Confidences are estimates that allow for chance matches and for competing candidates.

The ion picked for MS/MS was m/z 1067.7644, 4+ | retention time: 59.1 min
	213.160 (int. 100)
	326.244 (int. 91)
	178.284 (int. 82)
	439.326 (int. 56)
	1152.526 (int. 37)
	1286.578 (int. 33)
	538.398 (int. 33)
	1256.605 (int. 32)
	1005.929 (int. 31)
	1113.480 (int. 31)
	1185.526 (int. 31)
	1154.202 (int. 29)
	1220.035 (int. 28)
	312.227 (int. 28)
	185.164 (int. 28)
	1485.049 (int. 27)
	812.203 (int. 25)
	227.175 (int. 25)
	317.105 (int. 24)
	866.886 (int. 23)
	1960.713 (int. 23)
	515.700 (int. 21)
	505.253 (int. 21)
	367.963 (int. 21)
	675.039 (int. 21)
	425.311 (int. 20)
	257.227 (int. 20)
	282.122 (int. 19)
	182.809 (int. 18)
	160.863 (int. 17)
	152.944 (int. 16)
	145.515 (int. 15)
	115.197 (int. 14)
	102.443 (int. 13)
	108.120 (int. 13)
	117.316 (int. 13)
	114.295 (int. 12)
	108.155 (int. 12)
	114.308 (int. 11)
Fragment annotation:
* 185.164 = a2
* 213.160 = b2
* 326.244 = b3
* 439.326 = b4
* 538.398 = b5
* 866.886 = y15 2+
* 1005.929 = y17 2+
* 1185.526 = y10
* 1286.578 = y11
Possible peptides:
1. VIILVNTPTQYSIM(ox)IQNVDVYDEGPYTC(cam)SVQTDNHPK, 60%
2. something unlisted, 40%

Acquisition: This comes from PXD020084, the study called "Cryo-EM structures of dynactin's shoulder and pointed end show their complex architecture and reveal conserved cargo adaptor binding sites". The sample under study is from Homo sapiens. Structural study of the dynactin complex combining cryo-EM with crosslinking mass spectrometry to build models of the shoulder and pointed end. Purified dynactin was crosslinked with BS3, digested, and crosslinked peptides were enriched by strong cation exchange and size exclusion chromatography fractionation before LC-MS/MS; crosslinks support subunit assignment. Experimental condition: run type: fraction series; material: purified dynactin complex from brain; treatment: BS3 crosslinking; dose: 1.5 mM BS3; time: 2 hours crosslinking at 4 °C; extract: peptide size exclusion crosslink enrichment; fraction: SEC fraction 9. Proteins were proteolysed with trypsin. Spectra from Orbitrap Fusion Lumos.